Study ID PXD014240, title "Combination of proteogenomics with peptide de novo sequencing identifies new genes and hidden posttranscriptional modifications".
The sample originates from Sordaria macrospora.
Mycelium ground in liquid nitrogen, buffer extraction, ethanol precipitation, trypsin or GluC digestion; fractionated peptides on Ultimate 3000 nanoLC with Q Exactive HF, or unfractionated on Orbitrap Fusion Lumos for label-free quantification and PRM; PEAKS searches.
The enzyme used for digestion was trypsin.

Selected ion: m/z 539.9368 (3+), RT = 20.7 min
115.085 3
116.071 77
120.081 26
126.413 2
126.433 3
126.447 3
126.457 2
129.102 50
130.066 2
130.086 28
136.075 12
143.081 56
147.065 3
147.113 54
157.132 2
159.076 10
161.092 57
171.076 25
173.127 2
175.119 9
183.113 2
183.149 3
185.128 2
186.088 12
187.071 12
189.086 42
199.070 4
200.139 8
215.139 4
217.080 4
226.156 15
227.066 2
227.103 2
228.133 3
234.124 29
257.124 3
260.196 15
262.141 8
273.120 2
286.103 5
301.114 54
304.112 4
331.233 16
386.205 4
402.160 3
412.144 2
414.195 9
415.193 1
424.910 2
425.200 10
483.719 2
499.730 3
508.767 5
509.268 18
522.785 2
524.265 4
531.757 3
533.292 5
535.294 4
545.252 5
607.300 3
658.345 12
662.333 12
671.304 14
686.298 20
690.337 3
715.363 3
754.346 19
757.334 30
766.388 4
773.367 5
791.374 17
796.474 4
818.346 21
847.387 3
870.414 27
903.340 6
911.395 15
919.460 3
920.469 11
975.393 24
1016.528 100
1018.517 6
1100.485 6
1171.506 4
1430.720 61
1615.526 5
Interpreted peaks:
y(1) 147.11
y(2) 260.20
y(3) 331.23
y(5) 533.29
y(6) 662.33
y(7) 791.37
y(8) 919.46
y(9) 1016.53
y(9)(2+) 508.77
y(13)(2+) 715.36
b(2) 189.09
b(3) 304.11
y(1)-H2O 129.10
y(1)-NH3 130.09
y(7)-H2O 773.37
b(2)-H2O 171.08
b(3)-H2O 286.10
a(2) 161.09
int DAN 301.11
int TDAN 402.16
int DANL 414.20
int PKEESD 686.30
Candidate sequences:
- STDANLPKEESDAIK [almost certain, 99%]
Bond coverage: 10 of 14
Source protein: Biotin carboxylase (SMACR_09567, A0A8S8ZG96)
Species: Sordaria macrospora
Neutral mass: 1616.789 Da
Order not shown by the fragments: S1-T2, A4-L6, S11-D12